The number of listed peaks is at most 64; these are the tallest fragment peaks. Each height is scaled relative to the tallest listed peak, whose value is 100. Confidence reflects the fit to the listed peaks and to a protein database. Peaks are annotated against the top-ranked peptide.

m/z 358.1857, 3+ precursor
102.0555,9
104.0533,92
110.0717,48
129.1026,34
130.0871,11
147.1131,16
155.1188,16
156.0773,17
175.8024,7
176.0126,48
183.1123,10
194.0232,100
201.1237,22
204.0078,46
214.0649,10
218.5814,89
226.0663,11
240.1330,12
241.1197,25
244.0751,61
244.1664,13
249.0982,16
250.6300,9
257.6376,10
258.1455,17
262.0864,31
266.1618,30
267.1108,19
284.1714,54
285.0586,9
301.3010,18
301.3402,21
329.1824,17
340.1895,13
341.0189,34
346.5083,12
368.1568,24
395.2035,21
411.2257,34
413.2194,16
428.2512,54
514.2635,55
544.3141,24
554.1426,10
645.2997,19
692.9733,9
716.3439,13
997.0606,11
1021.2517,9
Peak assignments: 102.06 -> Imm-E; 104.05 -> Imm-M; 110.07 -> Imm-H; 129.10 -> y1-H2O; 130.09 -> y1-NH3; 147.11 -> y1; 240.13 -> b2-H2O; 241.12 -> b2-NH3; 257.64 -> y4^2+; 258.15 -> b2; 266.16 -> y2-H2O; 284.17 -> y2; 340.19 -> b3-NH3; 368.16 -> internal-TEH; 395.20 -> y3-H2O; 411.23 -> b4-NH3; 413.22 -> y3; 428.25 -> b4; 514.26 -> y4; 645.30 -> y5; 716.34 -> y6
Best match: KEVAMTEHK (0.99)
Molecular formula: C45H77N13O15S
Theoretical neutral mass: 1071.5383 Da
Intensity explained: 46%
Bonds covered: 7 of 8
Protein: Sodium/potassium-transporting ATPase subunit alpha-3 (Atp1a3, Q6PIC6)
Organism: Mus musculus

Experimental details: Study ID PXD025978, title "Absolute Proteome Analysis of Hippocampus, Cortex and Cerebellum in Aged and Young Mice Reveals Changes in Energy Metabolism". The biological source of the sample is Mus musculus. Protease for the digest: trypsin. MS instrument: Q Exactive HF | fragmentation: HCD.